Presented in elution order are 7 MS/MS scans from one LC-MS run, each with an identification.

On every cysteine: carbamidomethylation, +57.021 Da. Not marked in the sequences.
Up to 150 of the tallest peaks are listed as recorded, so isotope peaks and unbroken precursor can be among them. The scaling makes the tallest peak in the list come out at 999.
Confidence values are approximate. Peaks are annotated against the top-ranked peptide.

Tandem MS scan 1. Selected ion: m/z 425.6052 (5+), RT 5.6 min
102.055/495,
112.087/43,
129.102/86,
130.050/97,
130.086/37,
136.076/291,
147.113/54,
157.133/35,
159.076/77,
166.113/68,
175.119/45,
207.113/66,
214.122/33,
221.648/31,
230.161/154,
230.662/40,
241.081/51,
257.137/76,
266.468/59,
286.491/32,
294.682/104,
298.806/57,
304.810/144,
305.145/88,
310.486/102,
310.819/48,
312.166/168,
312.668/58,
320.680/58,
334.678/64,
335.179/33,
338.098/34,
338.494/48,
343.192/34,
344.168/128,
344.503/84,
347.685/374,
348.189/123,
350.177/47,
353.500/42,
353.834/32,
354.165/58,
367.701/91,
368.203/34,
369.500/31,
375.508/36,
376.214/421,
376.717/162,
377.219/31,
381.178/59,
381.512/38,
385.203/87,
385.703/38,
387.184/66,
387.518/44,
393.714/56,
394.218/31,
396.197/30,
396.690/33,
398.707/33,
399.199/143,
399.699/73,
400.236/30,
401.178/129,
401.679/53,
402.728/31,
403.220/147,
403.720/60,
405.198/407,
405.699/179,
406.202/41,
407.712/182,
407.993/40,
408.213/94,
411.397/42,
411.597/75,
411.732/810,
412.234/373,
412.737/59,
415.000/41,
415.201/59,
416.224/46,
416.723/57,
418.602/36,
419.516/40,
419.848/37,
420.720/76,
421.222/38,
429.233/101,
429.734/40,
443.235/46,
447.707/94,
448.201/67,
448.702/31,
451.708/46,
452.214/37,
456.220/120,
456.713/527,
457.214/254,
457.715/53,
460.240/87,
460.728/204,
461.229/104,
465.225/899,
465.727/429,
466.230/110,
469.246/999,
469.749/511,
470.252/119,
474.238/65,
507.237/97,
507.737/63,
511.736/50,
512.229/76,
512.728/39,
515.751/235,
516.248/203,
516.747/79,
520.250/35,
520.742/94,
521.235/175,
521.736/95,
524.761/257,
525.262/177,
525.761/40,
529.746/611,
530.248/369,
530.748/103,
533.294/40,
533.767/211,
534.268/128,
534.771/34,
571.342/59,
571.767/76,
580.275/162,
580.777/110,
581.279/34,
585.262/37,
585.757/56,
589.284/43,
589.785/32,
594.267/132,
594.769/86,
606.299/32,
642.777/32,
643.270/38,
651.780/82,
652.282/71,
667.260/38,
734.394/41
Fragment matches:
147.113 y1
230.161 y3(2+)
294.682 y4(2+)
376.214 y5(2+)
411.732 y6(2+)
469.246 y7(2+)
533.767 y8(2+)
399.199 y9(3+)
343.192 b5(2+)
407.712 b6(2+)
465.225 b7(2+)
310.486 b7(3+)
529.746 b8(2+)
353.500 b8(3+)
594.267 b9(2+)
651.780 b10(2+)
129.102 y1-H2O
130.086 y1-NH3
221.648 y3-NH3(2+)
734.394 y5-NH3
367.701 y5-NH3(2+)
402.728 y6-H2O(2+)
403.220 y6-NH3(2+)
460.240 y7-H2O(2+)
460.728 y7-NH3(2+)
524.761 y8-H2O(2+)
589.284 y9-H2O(2+)
334.678 b5-NH3(2+)
398.707 b6-H2O(2+)
456.220 b7-H2O(2+)
456.713 b7-NH3(2+)
520.742 b8-H2O(2+)
521.235 b8-NH3(2+)
585.262 b9-H2O(2+)
585.757 b9-NH3(2+)
642.777 b10-H2O(2+)
643.270 b10-NH3(2+)
401.178 DRE internal
520.250 AYER internal
102.055 imm. E
112.087 imm. R-NH3
136.076 imm. Y
230.662 y3(2+) 13C
310.819 b7(3+) 13C
335.179 b5-NH3(2+) 13C
353.834 b8(3+) 13C
368.203 y5-NH3(2+) 13C
376.717 y5(2+) 13C
377.219 y5(2+) 13C2
403.720 y6-NH3(2+) 13C
408.213 b6(2+) 13C
412.234 y6(2+) 13C
412.737 y6(2+) 13C2
457.214 b7-NH3(2+) 13C
457.715 b7-NH3(2+) 13C2
461.229 y7-NH3(2+) 13C
465.727 b7(2+) 13C
466.230 b7(2+) 13C2
469.749 y7(2+) 13C
470.252 y7(2+) 13C2
521.736 b8-NH3(2+) 13C
525.262 y8-H2O(2+) 13C
525.761 y8-H2O(2+) 13C2
530.248 b8(2+) 13C
530.748 b8(2+) 13C2
534.268 y8(2+) 13C
534.771 y8(2+) 13C2
589.785 y9-H2O(2+) 13C
594.769 b9(2+) 13C
652.282 b10(2+) 13C
Possible peptides:
1) KRDREEDEEDAYERRK [90%]
Modified residues: none; Elemental formula: C85H138N30O34; Theoretical neutral mass: 2122.9992 Da

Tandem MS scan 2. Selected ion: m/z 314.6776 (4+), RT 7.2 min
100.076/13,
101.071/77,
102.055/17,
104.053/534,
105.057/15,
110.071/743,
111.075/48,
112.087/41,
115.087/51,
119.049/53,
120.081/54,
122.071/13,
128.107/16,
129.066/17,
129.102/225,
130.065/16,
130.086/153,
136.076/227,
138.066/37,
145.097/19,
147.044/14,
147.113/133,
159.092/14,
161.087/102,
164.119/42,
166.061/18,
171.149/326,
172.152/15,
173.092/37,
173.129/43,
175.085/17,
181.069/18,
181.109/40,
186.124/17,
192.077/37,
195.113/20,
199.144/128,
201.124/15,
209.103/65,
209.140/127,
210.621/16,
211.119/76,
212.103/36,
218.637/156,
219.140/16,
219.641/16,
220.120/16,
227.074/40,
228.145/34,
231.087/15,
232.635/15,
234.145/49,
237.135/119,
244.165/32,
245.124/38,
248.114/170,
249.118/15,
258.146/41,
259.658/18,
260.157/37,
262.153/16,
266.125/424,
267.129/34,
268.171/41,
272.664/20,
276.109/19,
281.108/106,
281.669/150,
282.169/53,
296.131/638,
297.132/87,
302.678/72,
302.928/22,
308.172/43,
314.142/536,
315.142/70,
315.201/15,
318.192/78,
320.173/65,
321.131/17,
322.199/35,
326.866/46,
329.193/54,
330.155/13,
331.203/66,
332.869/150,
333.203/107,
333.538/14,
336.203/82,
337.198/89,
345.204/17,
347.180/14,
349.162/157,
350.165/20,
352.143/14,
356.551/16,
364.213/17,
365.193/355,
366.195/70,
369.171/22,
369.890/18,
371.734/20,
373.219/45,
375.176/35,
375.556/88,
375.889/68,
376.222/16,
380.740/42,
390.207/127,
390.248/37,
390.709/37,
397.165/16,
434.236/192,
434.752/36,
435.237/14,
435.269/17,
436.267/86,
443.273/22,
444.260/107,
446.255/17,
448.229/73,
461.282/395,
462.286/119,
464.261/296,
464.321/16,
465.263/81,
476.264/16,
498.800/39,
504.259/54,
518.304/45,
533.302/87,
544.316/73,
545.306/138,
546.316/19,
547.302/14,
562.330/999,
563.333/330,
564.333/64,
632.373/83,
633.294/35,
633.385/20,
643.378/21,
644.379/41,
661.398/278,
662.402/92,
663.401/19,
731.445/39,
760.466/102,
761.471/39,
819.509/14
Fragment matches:
147.113 y1
234.145 y2
390.248 y3
461.282 y4
562.330 y5
281.669 y5(2+)
661.398 y6
331.203 y6(2+)
760.466 y7
380.740 y7(2+)
498.800 y9(2+)
332.869 y9(3+)
356.551 y10(3+)
375.556 y11(3+)
397.165 b4
129.102 y1-H2O
130.086 y1-NH3
373.219 y3-NH3
443.273 y4-H2O
444.260 y4-NH3
544.316 y5-H2O
545.306 y5-NH3
272.664 y5-H2O(2+)
322.199 y6-H2O(2+)
371.734 y7-H2O(2+)
369.171 a4
101.071 GA-CO internal
129.066 GA internal
145.097 TA-CO internal
171.149 VV-CO internal
173.092 TA internal
173.129 VT-CO internal
181.109 AH-CO internal
199.144 VV internal
201.124 VT internal
209.103 AH internal
209.140 HV-CO internal
228.145 AR internal
237.135 HV internal
266.125 GAH internal
308.172 AHV internal
329.193 TAR internal
336.203 HVV internal
365.193 GAHV internal
435.269 HVVV internal
104.053 imm. M
110.071 imm. H
112.087 imm. R-NH3
105.057 imm. M 13C
111.075 imm. H 13C
172.152 VV-CO internal 13C
267.129 GAH internal 13C
282.169 y5(2+) 13C
333.203 y9(3+) 13C
333.538 y9(3+) 13C2
366.195 GAHV internal 13C
375.889 y11(3+) 13C
376.222 y11(3+) 13C2
462.286 y4 13C
563.333 y5 13C
564.333 y5 13C2
662.402 y6 13C
663.401 y6 13C2
761.471 y7 13C
Possible peptides:
1) MGAHVVVTARSK [90%]
Modified residues: none; Elemental formula: C53H94N18O15S; Theoretical neutral mass: 1254.6867 Da

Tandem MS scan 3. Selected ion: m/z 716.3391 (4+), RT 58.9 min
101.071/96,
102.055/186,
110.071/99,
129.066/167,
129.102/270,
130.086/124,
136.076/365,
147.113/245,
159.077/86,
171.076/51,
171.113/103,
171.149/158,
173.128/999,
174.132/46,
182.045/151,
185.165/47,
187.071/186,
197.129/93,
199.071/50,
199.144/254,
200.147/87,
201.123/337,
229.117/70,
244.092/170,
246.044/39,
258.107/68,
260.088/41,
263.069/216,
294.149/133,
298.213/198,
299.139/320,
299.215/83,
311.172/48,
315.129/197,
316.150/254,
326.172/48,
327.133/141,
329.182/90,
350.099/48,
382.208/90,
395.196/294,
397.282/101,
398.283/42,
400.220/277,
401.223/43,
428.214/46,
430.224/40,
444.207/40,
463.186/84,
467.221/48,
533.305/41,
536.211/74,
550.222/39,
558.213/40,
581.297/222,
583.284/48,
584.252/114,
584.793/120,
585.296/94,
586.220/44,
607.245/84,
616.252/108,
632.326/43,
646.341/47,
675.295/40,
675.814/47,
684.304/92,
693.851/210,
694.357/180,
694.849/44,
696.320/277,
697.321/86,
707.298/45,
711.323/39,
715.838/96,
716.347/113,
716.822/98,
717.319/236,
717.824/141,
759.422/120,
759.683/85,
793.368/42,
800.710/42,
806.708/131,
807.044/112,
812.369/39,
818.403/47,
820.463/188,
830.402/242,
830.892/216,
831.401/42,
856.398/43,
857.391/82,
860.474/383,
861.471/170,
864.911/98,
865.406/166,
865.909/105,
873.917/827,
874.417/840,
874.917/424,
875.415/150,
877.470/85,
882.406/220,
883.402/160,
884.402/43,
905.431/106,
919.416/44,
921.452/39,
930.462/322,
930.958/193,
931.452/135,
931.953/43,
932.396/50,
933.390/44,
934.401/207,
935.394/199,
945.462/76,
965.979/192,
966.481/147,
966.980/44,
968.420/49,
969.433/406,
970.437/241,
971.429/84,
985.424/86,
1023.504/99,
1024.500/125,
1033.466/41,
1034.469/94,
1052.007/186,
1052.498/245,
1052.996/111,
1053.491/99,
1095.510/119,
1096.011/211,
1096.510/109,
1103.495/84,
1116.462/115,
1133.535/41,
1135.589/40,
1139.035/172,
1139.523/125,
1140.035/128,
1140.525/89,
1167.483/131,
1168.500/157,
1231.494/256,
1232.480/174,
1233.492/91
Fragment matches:
147.113 y1
533.305 y4
820.463 y7
1135.589 y10
693.851 y12(2+)
830.402 y15(2+)
873.917 y16(2+)
930.462 y17(2+)
965.979 y18(2+)
1023.504 y19(2+)
1052.007 y20(2+)
1095.510 y21(2+)
1139.035 y22(2+)
759.683 y22(3+)
793.368 y23(3+)
129.066 b2
258.107 b3
315.129 b4
428.214 b5
932.396 b11
129.102 y1-H2O
130.086 y1-NH3
864.911 y16-H2O(2+)
865.406 y16-NH3(2+)
921.452 y17-H2O(2+)
467.221 b6-H2O
985.424 b12-H2O
101.071 a2
400.220 a5
244.092 GEG internal
260.088 SGD internal
316.150 SLD internal
329.182 GLGT internal
102.055 imm. E
110.071 imm. H
401.223 a5 13C
694.357 y12(2+) 13C
865.909 y16-NH3(2+) 13C
874.417 y16(2+) 13C
874.917 y16(2+) 13C2
875.415 y16(2+) 13C3
930.958 y17(2+) 13C
931.452 y17(2+) 13C2
931.953 y17(2+) 13C3
966.481 y18(2+) 13C
966.980 y18(2+) 13C2
1096.011 y21(2+) 13C
1096.510 y21(2+) 13C2
Possible peptides:
1) AGEGLGTSSGDAISGTDHNSLDSSLTREK [99%]
Modified residues: none; Elemental formula: C114H188N36O50; Theoretical neutral mass: 2861.3275 Da

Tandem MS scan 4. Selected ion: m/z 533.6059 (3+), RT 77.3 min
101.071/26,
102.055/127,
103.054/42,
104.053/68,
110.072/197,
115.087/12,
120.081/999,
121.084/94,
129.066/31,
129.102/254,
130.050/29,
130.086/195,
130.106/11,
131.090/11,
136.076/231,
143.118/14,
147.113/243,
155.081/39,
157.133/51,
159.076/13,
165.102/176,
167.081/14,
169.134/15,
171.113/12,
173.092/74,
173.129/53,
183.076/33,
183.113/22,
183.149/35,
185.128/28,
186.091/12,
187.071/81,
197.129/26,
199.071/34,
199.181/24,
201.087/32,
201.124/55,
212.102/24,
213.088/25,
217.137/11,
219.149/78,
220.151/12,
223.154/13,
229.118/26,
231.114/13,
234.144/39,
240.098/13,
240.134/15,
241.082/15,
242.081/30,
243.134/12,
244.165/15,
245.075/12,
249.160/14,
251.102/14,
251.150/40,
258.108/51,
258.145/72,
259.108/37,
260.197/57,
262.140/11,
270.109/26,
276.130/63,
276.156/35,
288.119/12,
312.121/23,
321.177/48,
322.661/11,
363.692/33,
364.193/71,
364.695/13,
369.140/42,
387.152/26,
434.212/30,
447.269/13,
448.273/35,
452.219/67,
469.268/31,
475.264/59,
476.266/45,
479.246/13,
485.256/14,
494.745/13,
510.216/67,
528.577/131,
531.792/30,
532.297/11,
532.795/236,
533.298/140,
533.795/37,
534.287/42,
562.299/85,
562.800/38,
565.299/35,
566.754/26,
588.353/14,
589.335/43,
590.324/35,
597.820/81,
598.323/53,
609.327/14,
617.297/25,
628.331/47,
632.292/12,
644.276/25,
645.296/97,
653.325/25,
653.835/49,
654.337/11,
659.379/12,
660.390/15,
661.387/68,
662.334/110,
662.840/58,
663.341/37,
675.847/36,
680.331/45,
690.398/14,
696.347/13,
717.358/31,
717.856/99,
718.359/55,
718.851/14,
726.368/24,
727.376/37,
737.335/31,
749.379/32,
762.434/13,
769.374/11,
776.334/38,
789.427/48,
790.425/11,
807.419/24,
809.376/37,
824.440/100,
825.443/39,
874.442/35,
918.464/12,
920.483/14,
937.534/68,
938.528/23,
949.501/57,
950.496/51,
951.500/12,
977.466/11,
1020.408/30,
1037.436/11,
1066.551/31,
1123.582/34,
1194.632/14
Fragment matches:
147.113 y1
260.197 y2
661.387 y5
824.440 y6
937.534 y7
469.268 y7(2+)
1066.551 y8
1123.582 y9
562.299 y9(2+)
1194.632 y10
597.820 y10(2+)
662.334 y11(2+)
726.368 y12(2+)
276.130 b2
129.102 y1-H2O
130.086 y1-NH3
807.419 y6-NH3
653.325 y11-H2O(2+)
653.835 y11-NH3(2+)
717.358 y12-H2O(2+)
259.108 b2-NH3
644.276 b6-H2O
717.856 b12-H2O(2+)
129.066 AG internal
159.076 GE-CO internal
173.092 EA-CO internal
183.076 EA-H2O internal
187.071 GE internal
201.087 EA internal
240.098 QE-H2O internal
243.134 EL internal
258.108 QE internal
387.152 EAGE internal
434.212 YNR internal
101.071 imm. Q
102.055 imm. E
104.053 imm. M
120.081 imm. F
136.076 imm. Y
121.084 imm. F 13C
130.106 y1-H2O 13C
131.090 y1-NH3 13C
562.800 y9(2+) 13C
598.323 y10(2+) 13C
654.337 y11-NH3(2+) 13C
662.840 y11(2+) 13C
663.341 y11(2+) 13C2
718.359 b12-H2O(2+) 13C
825.443 y6 13C
Possible peptides:
1) FQEAGELYNRMLK [99%]
Modified residues: none; Elemental formula: C71H111N19O21S; Theoretical neutral mass: 1597.7923 Da

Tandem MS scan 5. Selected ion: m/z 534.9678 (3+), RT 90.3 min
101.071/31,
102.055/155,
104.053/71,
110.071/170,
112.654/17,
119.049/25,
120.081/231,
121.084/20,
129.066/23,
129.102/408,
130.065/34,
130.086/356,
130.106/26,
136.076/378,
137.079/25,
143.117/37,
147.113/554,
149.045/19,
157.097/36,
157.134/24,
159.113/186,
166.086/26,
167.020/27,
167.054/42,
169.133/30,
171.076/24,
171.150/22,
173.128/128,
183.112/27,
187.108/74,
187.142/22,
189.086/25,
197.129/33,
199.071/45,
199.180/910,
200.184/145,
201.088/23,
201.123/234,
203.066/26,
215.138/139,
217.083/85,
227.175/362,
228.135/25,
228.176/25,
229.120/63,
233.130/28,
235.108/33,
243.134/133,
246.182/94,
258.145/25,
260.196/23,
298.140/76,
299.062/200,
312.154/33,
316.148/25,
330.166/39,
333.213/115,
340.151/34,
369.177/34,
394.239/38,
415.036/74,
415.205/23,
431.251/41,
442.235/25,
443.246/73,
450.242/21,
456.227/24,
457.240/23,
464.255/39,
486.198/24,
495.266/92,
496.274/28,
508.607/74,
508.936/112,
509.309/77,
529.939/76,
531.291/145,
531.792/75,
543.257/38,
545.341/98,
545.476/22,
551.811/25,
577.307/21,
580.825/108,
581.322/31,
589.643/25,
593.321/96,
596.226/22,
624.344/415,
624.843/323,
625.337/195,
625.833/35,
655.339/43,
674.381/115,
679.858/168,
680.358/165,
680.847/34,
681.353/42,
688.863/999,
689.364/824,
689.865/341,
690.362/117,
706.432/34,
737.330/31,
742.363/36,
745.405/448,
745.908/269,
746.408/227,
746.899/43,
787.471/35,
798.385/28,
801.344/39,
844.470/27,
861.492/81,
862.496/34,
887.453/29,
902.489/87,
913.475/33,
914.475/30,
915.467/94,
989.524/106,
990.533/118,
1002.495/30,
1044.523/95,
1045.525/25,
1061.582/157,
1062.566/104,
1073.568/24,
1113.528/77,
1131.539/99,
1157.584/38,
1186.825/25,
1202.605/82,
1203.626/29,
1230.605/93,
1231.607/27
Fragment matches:
147.113 y1
246.182 y2
333.213 y3
464.255 y4
861.492 y8
431.251 y8(2+)
990.533 y9
1061.582 y10
531.291 y10(2+)
580.825 y11(2+)
624.344 y12(2+)
688.863 y13(2+)
745.405 y14(2+)
227.175 b2
443.246 b4
129.102 y1-H2O
130.086 y1-NH3
844.470 y8-NH3
679.858 y13-H2O(2+)
199.180 a2
159.113 SV-CO internal
187.108 SV internal
189.086 ES-CO internal
199.071 ES-H2O internal
201.088 AE internal
215.138 LE-CO internal
217.083 ES internal
243.134 LE internal
258.145 SVA internal
298.140 ESV-H2O internal
312.154 LES-H2O internal
316.148 ESV internal
330.166 LES internal
102.055 imm. E
104.053 imm. M
130.106 y1-H2O 13C
200.184 a2 13C
228.176 b2 13C
531.792 y10(2+) 13C
581.322 y11(2+) 13C
624.843 y12(2+) 13C
680.358 y13-H2O(2+) 13C
689.364 y13(2+) 13C
689.865 y13(2+) 13C2
690.362 y13(2+) 13C3
745.908 y14(2+) 13C
746.408 y14(2+) 13C2
862.496 y8 13C
Possible peptides:
1) ILESVAEGRALMSVK [99%]
Modified residues: none; Elemental formula: C69H123N19O22S; Theoretical neutral mass: 1601.8811 Da

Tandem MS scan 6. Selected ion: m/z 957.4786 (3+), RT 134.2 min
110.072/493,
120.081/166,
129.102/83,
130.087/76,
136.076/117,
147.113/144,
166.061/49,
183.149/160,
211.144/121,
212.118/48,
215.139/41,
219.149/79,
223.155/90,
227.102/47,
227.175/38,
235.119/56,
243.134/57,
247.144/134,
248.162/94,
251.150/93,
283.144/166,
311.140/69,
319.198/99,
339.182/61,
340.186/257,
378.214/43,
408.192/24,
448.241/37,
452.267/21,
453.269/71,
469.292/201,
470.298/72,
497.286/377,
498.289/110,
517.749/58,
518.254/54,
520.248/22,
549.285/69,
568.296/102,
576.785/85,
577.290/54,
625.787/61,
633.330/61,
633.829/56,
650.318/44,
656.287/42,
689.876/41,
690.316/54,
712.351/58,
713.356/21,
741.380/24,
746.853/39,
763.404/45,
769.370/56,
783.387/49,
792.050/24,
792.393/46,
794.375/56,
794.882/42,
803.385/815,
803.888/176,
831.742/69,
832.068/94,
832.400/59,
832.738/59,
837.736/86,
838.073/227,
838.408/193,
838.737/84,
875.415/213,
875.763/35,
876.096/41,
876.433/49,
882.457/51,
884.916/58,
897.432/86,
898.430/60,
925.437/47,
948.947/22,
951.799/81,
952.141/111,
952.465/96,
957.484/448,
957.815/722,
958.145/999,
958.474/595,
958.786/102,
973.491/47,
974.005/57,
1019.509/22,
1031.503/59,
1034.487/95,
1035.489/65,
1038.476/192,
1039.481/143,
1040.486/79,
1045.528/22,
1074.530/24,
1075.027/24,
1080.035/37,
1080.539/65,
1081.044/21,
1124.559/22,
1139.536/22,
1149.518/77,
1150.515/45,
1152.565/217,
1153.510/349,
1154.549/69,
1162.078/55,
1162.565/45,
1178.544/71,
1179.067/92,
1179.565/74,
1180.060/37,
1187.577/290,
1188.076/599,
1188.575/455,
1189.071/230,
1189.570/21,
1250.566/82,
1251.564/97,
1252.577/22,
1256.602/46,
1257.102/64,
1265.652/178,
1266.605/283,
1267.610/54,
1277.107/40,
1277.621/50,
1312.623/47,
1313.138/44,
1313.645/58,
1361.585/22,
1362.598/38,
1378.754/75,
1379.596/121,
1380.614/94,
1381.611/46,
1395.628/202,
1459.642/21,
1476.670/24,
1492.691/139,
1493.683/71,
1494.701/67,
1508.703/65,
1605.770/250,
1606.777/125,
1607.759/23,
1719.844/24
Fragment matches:
147.113 y1
248.162 y2
319.198 y3
448.241 y4
549.285 y5
712.351 y6
783.387 y7
897.432 y8
1034.487 y9
517.749 y9(2+)
1149.518 y10
1250.566 y11
625.787 y11(2+)
1379.596 y12
690.316 y12(2+)
1492.691 y13
746.853 y13(2+)
1605.770 y14
803.385 y14(2+)
973.491 y17(2+)
1074.530 y19(2+)
1187.577 y21(2+)
837.736 y22(3+)
1312.623 y23(2+)
247.144 b2
497.286 b4
925.437 b8
520.248 b9(2+)
1152.565 b10
576.785 b10(2+)
1265.652 b11
633.330 b11(2+)
1378.754 b12
689.876 b12(2+)
1080.035 b19(2+)
129.102 y1-H2O
130.087 y1-NH3
1361.585 y12-H2O
1362.598 y12-NH3
794.375 y14-H2O(2+)
1179.067 y21-NH3(2+)
792.393 b7-H2O
219.149 a2
469.292 a4
951.799 prec-NH3(3+)
957.484 prec(3+)
215.139 IE-CO internal
223.155 IH-CO internal
227.102 PE internal
227.175 LI internal
235.119 HP internal
243.134 IE internal
251.150 IH internal
656.287 PESN(+0.98)NL internal
110.072 imm. H
120.081 imm. F
136.076 imm. Y
470.298 a4 13C
498.289 b4 13C
518.254 y9(2+) 13C
577.290 b10(2+) 13C
633.829 b11(2+) 13C
713.356 y6 13C
794.882 y14-H2O(2+) 13C
803.888 y14(2+) 13C
838.073 y22(3+) 13C
838.408 y22(3+) 13C2
838.737 y22(3+) 13C3
898.430 y8 13C
952.141 prec-NH3(3+) 13C
957.815 prec(3+) 13C
958.145 prec(3+) 13C2
958.474 prec(3+) 13C3
1035.489 y9 13C
1075.027 y19(2+) 13C
1080.539 b19(2+) 13C
1081.044 b19(2+) 13C2
1150.515 y10 13C
1179.565 y21-NH3(2+) 13C
1180.060 y21-NH3(2+) 13C2
1188.076 y21(2+) 13C
1188.575 y21(2+) 13C2
1189.071 y21(2+) 13C3
1251.564 y11 13C
1252.577 y11 13C2
1493.683 y13 13C
1606.777 y14 13C
Possible peptides:
1) FVIHPESN(+0.98)NLIIIETDHNAYTEATK [95%]
Modified residues: deamidation on N8; Elemental formula: C128H196N32O43; Theoretical neutral mass: 2869.4134 Da

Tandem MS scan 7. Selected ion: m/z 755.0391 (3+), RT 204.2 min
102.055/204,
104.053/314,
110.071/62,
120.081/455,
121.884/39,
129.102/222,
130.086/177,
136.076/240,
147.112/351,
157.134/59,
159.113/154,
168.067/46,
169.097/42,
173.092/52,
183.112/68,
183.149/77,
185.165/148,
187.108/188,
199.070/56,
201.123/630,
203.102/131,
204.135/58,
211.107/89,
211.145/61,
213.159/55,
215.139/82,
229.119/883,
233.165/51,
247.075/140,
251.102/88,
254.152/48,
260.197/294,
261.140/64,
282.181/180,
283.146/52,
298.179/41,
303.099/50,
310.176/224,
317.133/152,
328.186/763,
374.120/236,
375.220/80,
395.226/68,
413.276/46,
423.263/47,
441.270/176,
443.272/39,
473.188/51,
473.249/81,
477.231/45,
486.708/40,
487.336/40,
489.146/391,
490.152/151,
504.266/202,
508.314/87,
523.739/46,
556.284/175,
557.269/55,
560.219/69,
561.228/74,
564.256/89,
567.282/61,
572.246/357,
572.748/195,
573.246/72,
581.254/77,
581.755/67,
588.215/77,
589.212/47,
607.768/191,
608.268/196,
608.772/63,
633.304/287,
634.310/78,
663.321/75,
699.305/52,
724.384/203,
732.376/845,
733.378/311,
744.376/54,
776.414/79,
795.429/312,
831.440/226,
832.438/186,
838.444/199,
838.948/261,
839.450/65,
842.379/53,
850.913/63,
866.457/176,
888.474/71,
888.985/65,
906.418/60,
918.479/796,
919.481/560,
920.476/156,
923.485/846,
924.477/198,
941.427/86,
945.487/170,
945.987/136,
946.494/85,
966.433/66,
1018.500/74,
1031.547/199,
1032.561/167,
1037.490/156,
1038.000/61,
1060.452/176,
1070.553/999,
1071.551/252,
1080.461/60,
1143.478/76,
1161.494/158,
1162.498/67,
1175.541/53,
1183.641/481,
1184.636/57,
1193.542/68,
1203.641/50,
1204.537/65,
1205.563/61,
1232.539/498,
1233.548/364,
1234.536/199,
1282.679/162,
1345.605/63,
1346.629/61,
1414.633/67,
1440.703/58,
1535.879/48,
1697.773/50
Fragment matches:
147.112 y1
260.197 y2
375.220 y3
504.266 y4
633.304 y5
732.376 y6
831.440 y7
918.479 y8
1031.547 y9
1203.641 y11
838.444 y15(2+)
945.487 y17(2+)
374.120 b3
489.146 b4
588.215 b5
1060.452 b9
1161.494 b10
581.254 b10(2+)
1232.539 b11
1345.605 b12
129.102 y1-H2O
130.086 y1-NH3
1143.478 b10-H2O
572.246 b10-H2O(2+)
607.768 b11-H2O(2+)
608.268 b11-NH3(2+)
1414.633 b13-H2O
560.219 a5
1204.537 a11
310.176 VVE-H2O internal
328.186 VVE internal
473.188 VEED internal
473.249 SRTQ internal
102.055 imm. E
104.053 imm. M
490.152 b4 13C
572.748 b10-H2O(2+) 13C
573.246 b10-H2O(2+) 13C2
581.755 b10(2+) 13C
608.772 b11-NH3(2+) 13C
634.310 y5 13C
733.378 y6 13C
832.438 y7 13C
838.948 y15(2+) 13C
839.450 y15(2+) 13C2
919.481 y8 13C
920.476 y8 13C2
945.987 y17(2+) 13C
946.494 y17(2+) 13C2
1162.498 b10 13C
1233.548 b11 13C
Possible peptides:
1) (-17.03)-QMMDVSRTQTAISVVEEDLK [99%]
Modified residues: cyclisation to pyroglutamate on the N-terminus; Elemental formula: C94H159N25O35S2; Theoretical neutral mass: 2262.0872 Da

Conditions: Species sampled: Homo sapiens. Conditions of this sample: method: Q Exactive, LC-MS/MS. Digestion enzyme: trypsin. Fragmentation: HCD.